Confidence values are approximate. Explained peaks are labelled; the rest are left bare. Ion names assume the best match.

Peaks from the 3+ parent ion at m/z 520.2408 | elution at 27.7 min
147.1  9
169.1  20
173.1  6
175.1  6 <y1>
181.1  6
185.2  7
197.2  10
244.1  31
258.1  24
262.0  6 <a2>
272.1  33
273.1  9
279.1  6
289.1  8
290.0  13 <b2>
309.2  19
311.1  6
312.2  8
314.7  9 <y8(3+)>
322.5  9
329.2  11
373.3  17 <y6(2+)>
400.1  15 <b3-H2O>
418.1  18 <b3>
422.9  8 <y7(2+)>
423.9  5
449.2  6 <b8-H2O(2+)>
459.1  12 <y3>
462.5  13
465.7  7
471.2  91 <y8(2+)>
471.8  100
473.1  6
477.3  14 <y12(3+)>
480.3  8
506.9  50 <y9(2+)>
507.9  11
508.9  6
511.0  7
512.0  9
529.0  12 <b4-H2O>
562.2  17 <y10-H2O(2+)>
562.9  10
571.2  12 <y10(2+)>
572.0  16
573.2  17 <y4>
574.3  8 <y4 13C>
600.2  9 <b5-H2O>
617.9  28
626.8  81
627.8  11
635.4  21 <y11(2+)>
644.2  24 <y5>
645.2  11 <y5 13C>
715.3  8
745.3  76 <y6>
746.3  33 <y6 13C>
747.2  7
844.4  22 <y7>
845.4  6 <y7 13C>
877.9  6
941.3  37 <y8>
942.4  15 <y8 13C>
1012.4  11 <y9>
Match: EC(+57.02)QEAPVTANHFR - high
Chemical formula: C65H99N21O22S; Error: +0.7 ppm; Cleavages seen: 11 of 12

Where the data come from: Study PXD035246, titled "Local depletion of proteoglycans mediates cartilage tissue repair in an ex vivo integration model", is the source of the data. organism=Sus scrofa domesticus. Sample details: material: articular cartilage explant; medium: SILAC DMEM with 10% dialyzed FBS, heavy arginine and lysine. The sample was digested using trypsin. Which instrument and fragmentation? Orbitrap Fusion Lumos and HCD. Expect fragment mass errors of up to 0.5 m/z.